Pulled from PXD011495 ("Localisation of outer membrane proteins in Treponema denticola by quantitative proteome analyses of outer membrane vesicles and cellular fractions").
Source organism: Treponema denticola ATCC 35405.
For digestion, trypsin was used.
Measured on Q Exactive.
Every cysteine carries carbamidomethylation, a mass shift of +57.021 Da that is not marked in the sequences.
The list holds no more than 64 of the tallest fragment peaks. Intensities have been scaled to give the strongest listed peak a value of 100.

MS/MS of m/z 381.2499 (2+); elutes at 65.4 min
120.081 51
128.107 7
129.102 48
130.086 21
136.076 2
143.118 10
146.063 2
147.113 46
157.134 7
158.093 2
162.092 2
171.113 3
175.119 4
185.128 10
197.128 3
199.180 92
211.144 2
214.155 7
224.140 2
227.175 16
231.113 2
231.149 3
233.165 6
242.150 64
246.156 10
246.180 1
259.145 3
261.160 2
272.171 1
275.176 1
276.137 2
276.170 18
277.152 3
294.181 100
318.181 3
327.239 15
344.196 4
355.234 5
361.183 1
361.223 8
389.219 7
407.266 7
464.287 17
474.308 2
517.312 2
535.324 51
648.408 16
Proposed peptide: LLAGIFK
P(correct): 99%
Modifications: none | Error: +0.7 ppm | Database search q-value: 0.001 | Species: Treponema denticola | Measured neutral mass: 760.485 Da
Peak annotations:
120.081 51 immonium F
128.107 7 unassigned
129.102 48 y1-18
130.086 21 y1-17
136.076 2 unassigned
143.118 10 internal GI-28
146.063 2 unassigned
147.113 46 y1
157.134 7 internal LA-28
158.093 2 unassigned
162.092 2 unassigned
171.113 3 internal GI
175.119 4 unassigned
185.128 10 internal LA
197.128 3 unassigned
199.180 92 a2
211.144 2 unassigned
214.155 7 unassigned
224.140 2 unassigned
227.175 16 b2
231.113 2 unassigned
231.149 3 unassigned
233.165 6 internal IF-28
242.150 64 internal LAG
246.156 10 unassigned
246.180 1 unassigned
259.145 3 unassigned
261.160 2 internal IF
272.171 1 unassigned
275.176 1 unassigned
276.137 2 unassigned
276.170 18 y2-18
277.152 3 y2-17
294.181 100 y2
318.181 3 internal GIF
327.239 15 a4
344.196 4 unassigned
355.234 5 b4
361.183 1 unassigned
361.223 8 unassigned
389.219 7 internal AGIF
407.266 7 y3
464.287 17 y4
474.308 2 unassigned
517.312 2 unassigned
535.324 51 y5
648.408 16 y6